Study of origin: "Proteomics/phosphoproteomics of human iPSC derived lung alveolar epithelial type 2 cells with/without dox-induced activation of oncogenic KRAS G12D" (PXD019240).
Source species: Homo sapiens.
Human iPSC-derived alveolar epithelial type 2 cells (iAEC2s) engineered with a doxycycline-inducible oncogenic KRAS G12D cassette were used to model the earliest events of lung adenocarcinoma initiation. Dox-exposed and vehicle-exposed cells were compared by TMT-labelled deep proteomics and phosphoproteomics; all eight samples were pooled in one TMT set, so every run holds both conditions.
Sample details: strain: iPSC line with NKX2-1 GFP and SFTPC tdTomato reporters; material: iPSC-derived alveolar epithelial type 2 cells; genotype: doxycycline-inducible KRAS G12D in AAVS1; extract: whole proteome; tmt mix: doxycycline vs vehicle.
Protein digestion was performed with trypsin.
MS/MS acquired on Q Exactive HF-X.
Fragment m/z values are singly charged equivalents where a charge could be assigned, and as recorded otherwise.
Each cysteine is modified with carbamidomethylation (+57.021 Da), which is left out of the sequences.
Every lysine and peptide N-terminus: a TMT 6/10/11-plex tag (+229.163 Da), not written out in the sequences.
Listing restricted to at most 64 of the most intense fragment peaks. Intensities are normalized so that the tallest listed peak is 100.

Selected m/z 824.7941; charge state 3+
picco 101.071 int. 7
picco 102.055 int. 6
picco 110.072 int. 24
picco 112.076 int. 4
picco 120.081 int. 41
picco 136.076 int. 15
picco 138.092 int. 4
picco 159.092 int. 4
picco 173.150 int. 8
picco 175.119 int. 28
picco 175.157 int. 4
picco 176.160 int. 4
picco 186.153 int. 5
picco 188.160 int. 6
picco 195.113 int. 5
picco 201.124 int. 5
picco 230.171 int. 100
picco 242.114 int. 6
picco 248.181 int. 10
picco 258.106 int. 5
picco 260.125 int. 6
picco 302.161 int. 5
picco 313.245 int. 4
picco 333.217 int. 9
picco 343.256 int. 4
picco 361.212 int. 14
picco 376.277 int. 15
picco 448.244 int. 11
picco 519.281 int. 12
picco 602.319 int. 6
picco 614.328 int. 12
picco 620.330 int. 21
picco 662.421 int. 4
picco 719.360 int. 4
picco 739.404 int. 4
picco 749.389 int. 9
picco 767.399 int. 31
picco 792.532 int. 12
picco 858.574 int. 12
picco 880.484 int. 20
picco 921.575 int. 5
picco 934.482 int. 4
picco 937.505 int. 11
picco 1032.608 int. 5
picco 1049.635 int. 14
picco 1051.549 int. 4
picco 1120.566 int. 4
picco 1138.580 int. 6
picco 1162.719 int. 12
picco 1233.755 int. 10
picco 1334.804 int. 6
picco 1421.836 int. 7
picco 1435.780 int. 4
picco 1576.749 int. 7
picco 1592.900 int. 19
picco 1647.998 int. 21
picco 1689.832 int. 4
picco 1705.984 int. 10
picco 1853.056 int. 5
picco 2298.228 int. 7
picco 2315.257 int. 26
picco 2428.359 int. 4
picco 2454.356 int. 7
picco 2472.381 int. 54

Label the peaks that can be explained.
y1 +R 175.119
y4 +LFK 792.532
y5 +E 921.575
y6 +Q 1049.635
y7 +I 1162.719
y8 +A 1233.755
y9 +T 1334.804
y10 +S 1421.836
y12 +GN 1592.900
y13 +I 1705.984
y14 +F 1853.056
b1 +M 361.212
b2 +S 448.244
b3 +A 519.281
b4 +T 620.330
b5 +F 767.399
b6 +I 880.484
b7 +G 937.505
b8 +N 1051.549
b9 +S 1138.580
y3-17 662.421
y6-17 1032.608
b4-18 602.319
b5-18 749.389
b9-18 1120.566
a1 333.217
a5 739.404
precursor 2472.381
int(SAT-18) 242.114
int(SAT) 260.125
imm(Q) 101.071
imm(E) 102.055
imm(F) 120.081
tag ion 230.171

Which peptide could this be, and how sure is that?
* MSATFIGNSTAIQELFKR (0.98)

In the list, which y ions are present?
y1, y4, y5, y6, y7, y8, y9, y10, y12, y13 and y14.

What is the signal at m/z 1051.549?
The peak at m/z 1051.549 is assigned to b8, which represents the first 8 residues (MSATFIGN), charge 1+.

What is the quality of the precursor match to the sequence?
The calculated m/z comes out at 824.7943, for an error of -0.3 ppm.